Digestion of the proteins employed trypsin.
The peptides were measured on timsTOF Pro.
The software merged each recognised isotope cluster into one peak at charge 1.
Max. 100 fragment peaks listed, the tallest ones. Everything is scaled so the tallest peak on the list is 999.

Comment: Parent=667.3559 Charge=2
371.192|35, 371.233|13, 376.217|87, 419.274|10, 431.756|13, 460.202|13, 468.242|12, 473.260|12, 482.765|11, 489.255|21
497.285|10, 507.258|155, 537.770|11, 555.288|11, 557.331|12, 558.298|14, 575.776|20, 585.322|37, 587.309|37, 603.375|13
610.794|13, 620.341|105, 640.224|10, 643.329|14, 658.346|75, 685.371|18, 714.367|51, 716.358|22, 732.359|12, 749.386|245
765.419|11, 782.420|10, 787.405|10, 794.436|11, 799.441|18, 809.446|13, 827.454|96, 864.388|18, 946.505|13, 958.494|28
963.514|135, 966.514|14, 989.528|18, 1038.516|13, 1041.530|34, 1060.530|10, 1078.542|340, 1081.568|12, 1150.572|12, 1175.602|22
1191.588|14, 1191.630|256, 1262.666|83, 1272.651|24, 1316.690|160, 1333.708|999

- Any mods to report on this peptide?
  Yes, specifically hydroxyisobutyrylation on K5.

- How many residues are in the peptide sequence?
  A total of 11 residues.

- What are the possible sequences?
  AALDK(+86.04)ELMTQK (good, 90%)

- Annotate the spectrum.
  371.192: b4
376.217: y3
473.260: y7-18^2+
489.255: y4-18
507.258: y4
557.331: a5
585.322: b5
587.309: y9-18^2+
620.341: y5
658.346: prec-18^2+
714.367: b6
732.359: y6-17
749.386: y6
809.446: b7-18
827.454: b7
946.505: y7-17
958.494: b8
963.514: y7
1041.530: b9-18
1060.530: y8-18
1078.542: y8
1191.630: y9
1262.666: y10
1333.708: prec

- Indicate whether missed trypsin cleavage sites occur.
  It has none.

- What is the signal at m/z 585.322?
  The peak at m/z 585.322 is the ion b5, which here means the first 5 residues (AALDK), charge 1+.

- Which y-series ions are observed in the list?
  y3, y4, y5, y6, y7, y8, y9 and y10.